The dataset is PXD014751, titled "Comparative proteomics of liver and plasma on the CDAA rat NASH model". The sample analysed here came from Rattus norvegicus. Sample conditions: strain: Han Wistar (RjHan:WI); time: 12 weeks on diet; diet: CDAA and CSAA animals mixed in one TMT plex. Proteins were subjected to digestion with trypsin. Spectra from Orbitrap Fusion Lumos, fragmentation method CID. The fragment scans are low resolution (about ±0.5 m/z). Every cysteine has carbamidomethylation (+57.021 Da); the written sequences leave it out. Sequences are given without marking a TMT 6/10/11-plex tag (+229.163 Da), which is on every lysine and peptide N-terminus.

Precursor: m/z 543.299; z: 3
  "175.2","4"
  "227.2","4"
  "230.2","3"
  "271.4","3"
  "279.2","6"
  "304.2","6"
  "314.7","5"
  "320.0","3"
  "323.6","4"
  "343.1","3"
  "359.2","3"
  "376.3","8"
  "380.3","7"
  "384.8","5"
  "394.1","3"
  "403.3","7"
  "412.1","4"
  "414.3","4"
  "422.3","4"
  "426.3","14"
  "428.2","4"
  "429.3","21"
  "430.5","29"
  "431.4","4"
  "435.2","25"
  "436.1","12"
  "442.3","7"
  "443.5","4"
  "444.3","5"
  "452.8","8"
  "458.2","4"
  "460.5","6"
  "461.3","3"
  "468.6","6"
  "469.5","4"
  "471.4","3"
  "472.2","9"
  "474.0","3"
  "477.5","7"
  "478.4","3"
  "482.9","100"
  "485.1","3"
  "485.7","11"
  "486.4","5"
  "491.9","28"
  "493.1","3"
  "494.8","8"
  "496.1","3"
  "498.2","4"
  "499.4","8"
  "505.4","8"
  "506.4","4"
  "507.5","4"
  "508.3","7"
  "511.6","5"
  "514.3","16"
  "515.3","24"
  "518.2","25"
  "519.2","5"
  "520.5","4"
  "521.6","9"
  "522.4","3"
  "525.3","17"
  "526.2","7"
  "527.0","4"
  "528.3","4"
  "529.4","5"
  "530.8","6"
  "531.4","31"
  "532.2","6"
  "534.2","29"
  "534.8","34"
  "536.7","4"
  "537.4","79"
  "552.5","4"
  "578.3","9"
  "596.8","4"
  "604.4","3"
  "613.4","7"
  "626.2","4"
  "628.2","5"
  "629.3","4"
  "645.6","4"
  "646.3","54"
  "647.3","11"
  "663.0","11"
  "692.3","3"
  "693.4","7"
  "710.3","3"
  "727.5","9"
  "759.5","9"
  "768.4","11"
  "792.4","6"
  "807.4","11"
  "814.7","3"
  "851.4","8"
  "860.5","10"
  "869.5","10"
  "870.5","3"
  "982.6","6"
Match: AQLPETIQDVER - 0.99
Mods: only the fixed ones | Share of listed intensity explained: 52% | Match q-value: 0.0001 | Species: Rattus norvegicus | Stretches of unproven order: A1-Q2, L3-E5
Fragment annotation:
mz,ion
482.9,b7-H2O²⁺
537.4,p-H2O³⁺
646.3,y5
534.8,y9-H2O²⁺
491.9,b7²⁺
435.2,b6²⁺
518.2,y4
429.3,b2
525.3,b3-NH3
514.3,a3
426.3,b6-H2O²⁺
663.0,b10²⁺
647.3,y5 iso1
768.4,b5
860.5,y7
869.5,b6
727.5,b11²⁺
759.5,y6
526.2,b3-NH3 iso1
403.3,y3
304.2,y2
982.6,b7
519.2,y4 iso1
175.2,y1
870.5,b6 iso1